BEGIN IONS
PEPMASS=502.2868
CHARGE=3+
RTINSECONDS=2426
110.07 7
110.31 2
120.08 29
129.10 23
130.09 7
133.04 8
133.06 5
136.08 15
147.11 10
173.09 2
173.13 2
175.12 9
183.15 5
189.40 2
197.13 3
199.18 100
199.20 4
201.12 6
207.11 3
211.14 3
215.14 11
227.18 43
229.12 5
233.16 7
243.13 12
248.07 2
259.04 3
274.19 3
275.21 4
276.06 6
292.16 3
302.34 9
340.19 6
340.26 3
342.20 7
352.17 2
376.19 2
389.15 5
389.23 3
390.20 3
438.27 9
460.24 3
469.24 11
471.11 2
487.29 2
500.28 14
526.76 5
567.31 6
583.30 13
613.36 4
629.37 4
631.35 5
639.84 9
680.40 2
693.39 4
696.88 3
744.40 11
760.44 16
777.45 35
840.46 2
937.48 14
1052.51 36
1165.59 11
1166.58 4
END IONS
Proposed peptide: ILLLDC[Carbamidomethyl]PLEYKK, 70% or IILLDC[Carbamidomethyl]PLEYKK, 30%
The sequence fits with Ile and with Leu.
Observed mass: 1503.839 Da
Marked peaks for the first candidate:
129.10 y1-H2O
130.09 y1-NH3
133.04 Imm-C(cam)
136.08 Imm-Y
147.11 y1
183.15 internal PL-CO
199.18 a2
201.12 internal LD-CO
211.14 internal PL
215.14 internal LE-CO
227.18 b2
229.12 internal LD
243.13 internal LE
248.07 internal DC[Carbamidomethyl]-CO
275.21 y2
276.06 internal DC[Carbamidomethyl]
292.16 internal YK
340.19 internal PLE
340.26 b3
342.20 internal LLD
389.15 internal LDC[Carbamidomethyl]
389.23 y6++
438.27 y3
460.24 y7-H2O++
469.24 y7++
526.76 y8++
567.31 y4
583.30 y9++
639.84 y10++
680.40 y5
777.45 y6
937.48 y7
1052.51 y8
1165.59 y9

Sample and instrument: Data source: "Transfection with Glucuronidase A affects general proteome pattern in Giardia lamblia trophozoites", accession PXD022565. The sample is from Giardia duodenalis assemblage B. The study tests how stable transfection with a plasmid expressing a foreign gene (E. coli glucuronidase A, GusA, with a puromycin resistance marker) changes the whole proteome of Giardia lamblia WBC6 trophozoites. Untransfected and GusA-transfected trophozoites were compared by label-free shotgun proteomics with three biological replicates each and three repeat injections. Recorded for this sample: strain: WBC6; material: trophozoites; genotype: wild type (untransfected); medium: modified TYI-S-33. Proteins were proteolysed with trypsin. Mass spectrometer Q Exactive HF, fragmentation HCD.